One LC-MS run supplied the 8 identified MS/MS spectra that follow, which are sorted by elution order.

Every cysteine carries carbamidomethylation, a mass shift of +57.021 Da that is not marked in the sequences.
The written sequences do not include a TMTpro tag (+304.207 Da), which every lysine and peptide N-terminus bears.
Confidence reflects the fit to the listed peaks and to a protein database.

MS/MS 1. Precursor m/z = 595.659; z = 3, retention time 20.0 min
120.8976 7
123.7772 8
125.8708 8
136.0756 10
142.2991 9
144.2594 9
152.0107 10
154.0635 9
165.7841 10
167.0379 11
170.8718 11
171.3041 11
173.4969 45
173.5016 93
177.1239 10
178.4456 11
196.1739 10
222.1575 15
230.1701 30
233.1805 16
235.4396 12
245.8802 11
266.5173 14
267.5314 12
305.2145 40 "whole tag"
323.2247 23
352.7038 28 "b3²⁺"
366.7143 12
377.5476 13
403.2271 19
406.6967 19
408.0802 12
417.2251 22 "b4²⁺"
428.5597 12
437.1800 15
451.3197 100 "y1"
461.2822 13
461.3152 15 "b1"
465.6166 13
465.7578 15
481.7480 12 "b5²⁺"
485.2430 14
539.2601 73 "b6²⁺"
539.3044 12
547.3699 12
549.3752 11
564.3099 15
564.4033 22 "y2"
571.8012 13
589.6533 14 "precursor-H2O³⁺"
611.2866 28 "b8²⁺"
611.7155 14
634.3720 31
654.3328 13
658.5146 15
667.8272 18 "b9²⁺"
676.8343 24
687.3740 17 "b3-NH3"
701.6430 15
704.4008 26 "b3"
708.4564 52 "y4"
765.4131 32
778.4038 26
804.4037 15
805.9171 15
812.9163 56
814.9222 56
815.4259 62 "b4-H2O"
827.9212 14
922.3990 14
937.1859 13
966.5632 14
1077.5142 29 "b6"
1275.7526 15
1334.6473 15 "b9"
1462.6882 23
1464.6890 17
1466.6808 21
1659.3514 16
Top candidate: RQDEEDGSLK (confidence 99%)

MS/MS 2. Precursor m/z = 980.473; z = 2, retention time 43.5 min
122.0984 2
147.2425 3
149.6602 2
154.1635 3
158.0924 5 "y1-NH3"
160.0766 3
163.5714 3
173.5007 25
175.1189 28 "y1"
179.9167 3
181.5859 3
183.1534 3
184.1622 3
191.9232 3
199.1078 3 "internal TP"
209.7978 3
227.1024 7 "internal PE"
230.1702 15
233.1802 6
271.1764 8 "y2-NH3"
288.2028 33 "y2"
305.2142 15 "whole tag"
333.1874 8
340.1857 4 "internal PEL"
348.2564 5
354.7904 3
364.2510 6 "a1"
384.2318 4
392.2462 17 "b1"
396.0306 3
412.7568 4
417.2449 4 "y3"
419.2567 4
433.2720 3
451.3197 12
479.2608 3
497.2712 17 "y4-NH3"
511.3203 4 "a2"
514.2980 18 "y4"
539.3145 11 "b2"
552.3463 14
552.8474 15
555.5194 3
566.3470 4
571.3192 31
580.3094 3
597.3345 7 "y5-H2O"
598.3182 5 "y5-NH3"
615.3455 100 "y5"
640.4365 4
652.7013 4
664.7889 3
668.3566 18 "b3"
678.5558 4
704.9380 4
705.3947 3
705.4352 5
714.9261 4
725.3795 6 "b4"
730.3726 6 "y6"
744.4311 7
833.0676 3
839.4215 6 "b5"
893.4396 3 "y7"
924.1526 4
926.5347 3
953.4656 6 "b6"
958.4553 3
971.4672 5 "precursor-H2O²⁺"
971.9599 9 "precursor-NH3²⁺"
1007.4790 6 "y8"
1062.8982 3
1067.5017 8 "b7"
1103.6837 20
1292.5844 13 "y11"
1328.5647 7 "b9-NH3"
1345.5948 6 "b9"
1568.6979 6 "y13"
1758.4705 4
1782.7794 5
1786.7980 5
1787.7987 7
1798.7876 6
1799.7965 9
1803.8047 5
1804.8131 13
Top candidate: SFEGNNNYDTPELR (confidence 99%)

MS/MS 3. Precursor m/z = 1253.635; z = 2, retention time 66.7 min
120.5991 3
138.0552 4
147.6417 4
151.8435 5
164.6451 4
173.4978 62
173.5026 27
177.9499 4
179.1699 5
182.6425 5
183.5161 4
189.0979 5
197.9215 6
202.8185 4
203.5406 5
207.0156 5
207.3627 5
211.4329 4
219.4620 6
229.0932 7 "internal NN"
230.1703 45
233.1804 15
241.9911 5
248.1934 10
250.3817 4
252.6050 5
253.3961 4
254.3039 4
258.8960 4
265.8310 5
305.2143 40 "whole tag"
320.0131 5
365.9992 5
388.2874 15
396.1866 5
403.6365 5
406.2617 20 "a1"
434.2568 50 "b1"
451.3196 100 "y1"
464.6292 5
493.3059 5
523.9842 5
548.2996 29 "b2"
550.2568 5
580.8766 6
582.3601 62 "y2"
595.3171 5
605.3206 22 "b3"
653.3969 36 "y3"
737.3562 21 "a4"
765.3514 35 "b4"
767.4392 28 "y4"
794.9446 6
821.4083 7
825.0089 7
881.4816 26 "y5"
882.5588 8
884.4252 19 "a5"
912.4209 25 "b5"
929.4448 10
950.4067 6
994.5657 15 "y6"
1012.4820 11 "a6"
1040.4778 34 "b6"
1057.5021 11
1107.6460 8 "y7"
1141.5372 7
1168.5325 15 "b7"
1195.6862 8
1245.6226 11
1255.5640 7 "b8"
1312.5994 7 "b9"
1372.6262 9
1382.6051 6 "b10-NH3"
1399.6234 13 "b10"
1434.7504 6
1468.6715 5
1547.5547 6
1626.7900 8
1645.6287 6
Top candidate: ENGCFQQSGSLLNNAMK (confidence 99%)

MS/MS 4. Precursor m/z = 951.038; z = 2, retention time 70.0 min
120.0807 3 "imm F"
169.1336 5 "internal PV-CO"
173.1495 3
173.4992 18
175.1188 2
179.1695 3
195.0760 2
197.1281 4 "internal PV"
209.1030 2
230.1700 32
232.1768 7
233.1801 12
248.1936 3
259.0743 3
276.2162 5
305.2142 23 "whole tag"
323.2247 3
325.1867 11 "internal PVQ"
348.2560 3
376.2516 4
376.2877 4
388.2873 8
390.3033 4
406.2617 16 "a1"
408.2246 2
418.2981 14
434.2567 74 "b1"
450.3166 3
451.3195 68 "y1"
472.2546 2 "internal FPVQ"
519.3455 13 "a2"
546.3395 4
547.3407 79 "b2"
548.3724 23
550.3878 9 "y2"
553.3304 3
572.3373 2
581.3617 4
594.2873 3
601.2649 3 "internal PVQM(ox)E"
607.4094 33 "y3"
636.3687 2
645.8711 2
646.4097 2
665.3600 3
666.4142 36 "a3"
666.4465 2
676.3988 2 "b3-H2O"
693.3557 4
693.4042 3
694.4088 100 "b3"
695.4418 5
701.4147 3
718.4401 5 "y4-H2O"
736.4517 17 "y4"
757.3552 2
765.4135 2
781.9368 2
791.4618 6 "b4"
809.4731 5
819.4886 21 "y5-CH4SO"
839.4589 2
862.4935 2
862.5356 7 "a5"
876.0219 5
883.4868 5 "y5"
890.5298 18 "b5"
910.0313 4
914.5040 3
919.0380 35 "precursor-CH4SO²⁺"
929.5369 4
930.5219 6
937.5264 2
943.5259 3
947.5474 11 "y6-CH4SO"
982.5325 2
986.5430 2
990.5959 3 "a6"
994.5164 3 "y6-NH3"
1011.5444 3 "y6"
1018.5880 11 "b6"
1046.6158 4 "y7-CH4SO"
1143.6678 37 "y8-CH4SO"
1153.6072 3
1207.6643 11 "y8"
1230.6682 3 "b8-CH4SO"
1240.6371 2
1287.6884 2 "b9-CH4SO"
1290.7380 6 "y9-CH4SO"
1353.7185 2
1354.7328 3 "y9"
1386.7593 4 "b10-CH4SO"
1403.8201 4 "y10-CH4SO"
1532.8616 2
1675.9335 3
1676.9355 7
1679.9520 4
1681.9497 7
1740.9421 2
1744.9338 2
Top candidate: ELFPVQM(ox)EGVK (confidence 99%)

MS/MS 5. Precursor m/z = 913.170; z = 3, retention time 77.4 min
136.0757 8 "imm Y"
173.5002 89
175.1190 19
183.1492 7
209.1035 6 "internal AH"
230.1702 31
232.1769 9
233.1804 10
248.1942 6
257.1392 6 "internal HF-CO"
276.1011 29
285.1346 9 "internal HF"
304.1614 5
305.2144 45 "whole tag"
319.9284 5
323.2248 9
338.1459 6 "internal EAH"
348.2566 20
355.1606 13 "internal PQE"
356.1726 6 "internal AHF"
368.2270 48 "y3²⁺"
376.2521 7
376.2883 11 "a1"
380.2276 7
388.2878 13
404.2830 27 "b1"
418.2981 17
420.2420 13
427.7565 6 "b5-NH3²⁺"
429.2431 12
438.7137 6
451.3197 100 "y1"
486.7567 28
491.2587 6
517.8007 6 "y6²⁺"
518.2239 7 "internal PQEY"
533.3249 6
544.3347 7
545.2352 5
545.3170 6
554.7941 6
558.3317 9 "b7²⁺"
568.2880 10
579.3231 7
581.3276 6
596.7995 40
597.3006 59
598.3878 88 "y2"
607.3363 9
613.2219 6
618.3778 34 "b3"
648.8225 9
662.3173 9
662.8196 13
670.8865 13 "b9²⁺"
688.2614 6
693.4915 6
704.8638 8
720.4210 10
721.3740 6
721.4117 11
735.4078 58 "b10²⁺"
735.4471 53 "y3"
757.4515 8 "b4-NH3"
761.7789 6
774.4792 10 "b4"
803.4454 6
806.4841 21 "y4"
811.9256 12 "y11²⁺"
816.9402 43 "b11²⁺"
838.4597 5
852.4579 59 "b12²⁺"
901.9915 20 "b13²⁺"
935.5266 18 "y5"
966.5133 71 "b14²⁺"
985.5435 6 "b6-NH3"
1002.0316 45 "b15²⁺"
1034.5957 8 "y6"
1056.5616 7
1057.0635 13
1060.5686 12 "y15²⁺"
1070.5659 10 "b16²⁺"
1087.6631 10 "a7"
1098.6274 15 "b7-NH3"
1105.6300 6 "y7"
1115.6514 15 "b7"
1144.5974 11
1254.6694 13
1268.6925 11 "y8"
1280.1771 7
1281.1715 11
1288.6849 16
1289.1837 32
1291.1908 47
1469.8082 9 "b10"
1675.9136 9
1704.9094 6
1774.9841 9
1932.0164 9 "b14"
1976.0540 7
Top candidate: VVDRPMLPQEYAVEAHFK (confidence 99%)

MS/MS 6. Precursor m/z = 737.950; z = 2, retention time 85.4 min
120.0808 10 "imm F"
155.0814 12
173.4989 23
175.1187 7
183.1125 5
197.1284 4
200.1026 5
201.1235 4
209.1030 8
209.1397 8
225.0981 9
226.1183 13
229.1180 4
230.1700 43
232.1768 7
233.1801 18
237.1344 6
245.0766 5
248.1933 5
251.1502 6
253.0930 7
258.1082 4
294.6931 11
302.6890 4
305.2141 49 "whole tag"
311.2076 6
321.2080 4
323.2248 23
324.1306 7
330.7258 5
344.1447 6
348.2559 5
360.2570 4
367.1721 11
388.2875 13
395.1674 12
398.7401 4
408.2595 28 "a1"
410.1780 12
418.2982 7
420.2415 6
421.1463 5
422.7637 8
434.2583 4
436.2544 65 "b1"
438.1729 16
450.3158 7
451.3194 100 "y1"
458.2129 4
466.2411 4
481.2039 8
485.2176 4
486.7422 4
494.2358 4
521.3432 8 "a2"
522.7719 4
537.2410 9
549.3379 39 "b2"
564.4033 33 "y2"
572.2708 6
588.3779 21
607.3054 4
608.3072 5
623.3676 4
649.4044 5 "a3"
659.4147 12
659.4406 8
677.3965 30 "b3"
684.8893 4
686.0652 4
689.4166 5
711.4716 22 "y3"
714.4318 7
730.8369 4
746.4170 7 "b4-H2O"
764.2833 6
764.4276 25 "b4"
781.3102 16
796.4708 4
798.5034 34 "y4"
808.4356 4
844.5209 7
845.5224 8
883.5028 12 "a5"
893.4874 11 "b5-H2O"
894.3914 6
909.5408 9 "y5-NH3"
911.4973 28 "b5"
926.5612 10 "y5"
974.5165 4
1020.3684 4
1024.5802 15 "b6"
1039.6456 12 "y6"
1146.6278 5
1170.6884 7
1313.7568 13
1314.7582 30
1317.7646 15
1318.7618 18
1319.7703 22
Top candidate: MLQSFIK (confidence 99%)

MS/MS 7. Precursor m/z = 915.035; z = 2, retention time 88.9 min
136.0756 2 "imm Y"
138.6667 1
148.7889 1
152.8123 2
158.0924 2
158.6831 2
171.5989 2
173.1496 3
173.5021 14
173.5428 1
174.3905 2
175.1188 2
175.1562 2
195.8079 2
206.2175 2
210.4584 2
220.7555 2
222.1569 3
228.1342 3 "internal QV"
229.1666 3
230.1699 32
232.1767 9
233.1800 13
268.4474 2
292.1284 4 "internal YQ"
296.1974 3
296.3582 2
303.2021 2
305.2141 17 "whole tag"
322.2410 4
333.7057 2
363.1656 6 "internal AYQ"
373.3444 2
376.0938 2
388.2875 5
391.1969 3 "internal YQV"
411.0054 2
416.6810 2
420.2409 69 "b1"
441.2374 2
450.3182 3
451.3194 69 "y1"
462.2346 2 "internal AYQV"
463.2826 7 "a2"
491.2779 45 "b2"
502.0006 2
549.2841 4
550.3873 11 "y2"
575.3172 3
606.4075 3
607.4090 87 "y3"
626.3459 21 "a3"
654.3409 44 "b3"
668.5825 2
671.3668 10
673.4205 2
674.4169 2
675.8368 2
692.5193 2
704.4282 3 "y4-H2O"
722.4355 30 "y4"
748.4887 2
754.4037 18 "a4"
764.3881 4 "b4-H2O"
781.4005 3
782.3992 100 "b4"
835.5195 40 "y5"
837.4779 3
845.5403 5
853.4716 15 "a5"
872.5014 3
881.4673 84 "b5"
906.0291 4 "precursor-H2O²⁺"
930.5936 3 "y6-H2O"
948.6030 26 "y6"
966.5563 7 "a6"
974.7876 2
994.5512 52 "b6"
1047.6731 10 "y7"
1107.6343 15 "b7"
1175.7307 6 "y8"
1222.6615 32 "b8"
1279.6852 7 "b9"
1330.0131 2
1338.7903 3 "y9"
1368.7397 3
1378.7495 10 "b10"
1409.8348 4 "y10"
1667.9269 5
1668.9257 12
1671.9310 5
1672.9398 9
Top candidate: DAYQVILDGVK (confidence 99%)

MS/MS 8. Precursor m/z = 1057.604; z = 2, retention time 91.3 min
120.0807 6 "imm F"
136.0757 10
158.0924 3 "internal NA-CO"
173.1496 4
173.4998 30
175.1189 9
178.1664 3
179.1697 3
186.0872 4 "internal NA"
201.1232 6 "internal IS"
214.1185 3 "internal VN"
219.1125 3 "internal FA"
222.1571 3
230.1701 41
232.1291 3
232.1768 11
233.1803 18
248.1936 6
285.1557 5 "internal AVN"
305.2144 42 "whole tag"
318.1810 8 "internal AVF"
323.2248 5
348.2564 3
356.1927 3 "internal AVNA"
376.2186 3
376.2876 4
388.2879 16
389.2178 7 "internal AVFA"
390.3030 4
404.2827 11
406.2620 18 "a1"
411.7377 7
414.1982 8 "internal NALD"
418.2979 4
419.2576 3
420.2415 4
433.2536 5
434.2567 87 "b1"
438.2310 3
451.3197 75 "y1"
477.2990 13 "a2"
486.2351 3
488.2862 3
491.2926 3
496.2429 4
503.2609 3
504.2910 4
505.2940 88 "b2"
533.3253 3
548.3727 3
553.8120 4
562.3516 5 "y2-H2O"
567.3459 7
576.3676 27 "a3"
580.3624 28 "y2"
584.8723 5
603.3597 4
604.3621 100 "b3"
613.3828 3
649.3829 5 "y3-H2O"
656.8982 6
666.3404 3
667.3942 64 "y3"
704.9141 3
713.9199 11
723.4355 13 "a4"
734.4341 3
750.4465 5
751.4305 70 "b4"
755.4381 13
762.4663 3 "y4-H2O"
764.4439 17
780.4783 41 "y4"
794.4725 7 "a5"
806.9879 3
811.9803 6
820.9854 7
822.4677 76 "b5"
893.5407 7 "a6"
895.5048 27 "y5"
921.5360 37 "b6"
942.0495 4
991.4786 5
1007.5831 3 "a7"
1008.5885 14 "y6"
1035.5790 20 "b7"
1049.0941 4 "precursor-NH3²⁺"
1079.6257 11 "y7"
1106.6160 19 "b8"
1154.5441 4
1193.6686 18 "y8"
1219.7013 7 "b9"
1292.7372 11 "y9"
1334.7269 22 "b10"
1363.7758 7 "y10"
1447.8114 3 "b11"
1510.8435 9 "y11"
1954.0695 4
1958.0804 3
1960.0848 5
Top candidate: EAVFAVNALDISEK (confidence 99%)

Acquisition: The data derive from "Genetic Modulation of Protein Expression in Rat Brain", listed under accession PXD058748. The sample was taken from Rattus norvegicus. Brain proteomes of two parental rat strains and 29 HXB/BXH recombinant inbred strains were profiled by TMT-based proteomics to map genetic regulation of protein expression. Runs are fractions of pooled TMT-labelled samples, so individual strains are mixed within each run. The sample: material: whole brain. Protein cleavage by trypsin. Note that the data were acquired on Orbitrap Fusion with HCD fragmentation.